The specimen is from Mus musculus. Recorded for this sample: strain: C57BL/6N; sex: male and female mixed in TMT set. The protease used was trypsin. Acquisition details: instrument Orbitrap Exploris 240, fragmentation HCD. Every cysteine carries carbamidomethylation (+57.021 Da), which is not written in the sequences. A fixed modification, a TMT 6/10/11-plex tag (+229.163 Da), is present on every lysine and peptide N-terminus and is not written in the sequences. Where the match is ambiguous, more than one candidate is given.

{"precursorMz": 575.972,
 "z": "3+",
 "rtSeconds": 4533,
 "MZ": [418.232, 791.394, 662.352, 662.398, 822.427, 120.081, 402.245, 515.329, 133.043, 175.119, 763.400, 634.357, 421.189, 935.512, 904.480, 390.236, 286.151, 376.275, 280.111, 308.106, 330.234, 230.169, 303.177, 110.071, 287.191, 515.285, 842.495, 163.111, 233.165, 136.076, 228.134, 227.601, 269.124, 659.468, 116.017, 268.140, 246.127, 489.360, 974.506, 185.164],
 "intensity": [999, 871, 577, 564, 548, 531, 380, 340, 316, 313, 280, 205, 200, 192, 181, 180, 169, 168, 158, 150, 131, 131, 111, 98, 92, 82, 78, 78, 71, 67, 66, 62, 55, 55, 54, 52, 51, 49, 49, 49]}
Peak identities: 175.119 is y1 | 303.177 is y2 | 402.245 is y3 | 515.329 is y4 | 662.398 is y5 | 822.427 is y6 | 935.512 is y7 | 287.191 is b1 | 418.232 is b2 | 515.285 is b3 | 662.352 is b4 | 791.394 is b5 | 904.480 is b6 | 286.151 is y2-NH3 | 390.236 is a2 | 634.357 is a4 | 763.400 is a5 | 228.134 is internal VQ | 280.111 is internal CF-CO | 308.106 is internal CF | 421.189 is internal LCF | 120.081 is immonium F | 133.043 is immonium C(cam) | 230.169 is cleaved tag
Shortlist:
- GMPFELCFLVQR	secure, 99%
Chemical formula: C76[13C]4H125N18[15N]O19S2; Calculated monoisotopic mass: 1724.8945 Da; Bond coverage: 11 of 11; From protein: Galectin-9 (Lgals9, O08573); Residues: 95-106; Taxon: Mus musculus; Observed mass: 1724.894 Da